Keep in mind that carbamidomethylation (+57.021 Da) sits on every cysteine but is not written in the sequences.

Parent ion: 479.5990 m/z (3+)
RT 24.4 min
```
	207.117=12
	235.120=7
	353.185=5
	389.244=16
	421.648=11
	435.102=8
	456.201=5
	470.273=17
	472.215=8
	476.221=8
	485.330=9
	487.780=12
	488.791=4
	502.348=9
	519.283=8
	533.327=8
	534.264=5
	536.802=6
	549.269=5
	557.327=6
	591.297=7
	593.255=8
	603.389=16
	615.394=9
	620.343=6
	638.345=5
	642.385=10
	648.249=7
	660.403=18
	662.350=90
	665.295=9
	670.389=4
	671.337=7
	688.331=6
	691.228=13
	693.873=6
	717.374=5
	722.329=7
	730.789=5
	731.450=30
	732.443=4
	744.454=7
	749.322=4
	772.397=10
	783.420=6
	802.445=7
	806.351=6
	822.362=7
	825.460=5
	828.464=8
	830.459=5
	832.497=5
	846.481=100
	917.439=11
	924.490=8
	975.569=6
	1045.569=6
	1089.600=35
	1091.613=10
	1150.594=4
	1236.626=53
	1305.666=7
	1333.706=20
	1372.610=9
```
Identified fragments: 389.244 = y3 +TIR; 603.389 = y5 +TL; 660.403 = y6 +G; 731.450 = y7 +A; 846.481 = y8 +D; 487.780 = y9^2+ +K; 1089.600 = y10 +D; 662.350 = y12^2+ +SF; 642.385 = y6-H2O; 828.464 = y8-H2O; 1305.666 = y12-H2O; 688.331 = b6-H2O; 917.439 = b9-H2O
ID: ISFDKDAGTLTIR (very strong, 99%)
Calculated monoisotopic mass: 1435.7671 Da; Precursor mass error: +5.6 ppm; Share of listed intensity explained: 46%; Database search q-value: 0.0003

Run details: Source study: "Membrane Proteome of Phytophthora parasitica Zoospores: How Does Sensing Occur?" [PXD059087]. This sample is of Phytophthora nicotianae origin. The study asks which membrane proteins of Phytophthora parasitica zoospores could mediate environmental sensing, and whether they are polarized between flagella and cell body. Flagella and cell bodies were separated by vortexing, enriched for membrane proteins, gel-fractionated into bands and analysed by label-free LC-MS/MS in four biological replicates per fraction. Conditions of this sample: material: zoospore flagella membrane fraction; time: zoospore stage; medium: V8 liquid medium, then 2% water agar for 7 days, zoospores released in water; extract: membrane-enriched (Mem-PER), SDS-PAGE gel band in-gel tryptic digest. Proteolysis was carried out with trypsin. The peptides were measured on timsTOF Pro.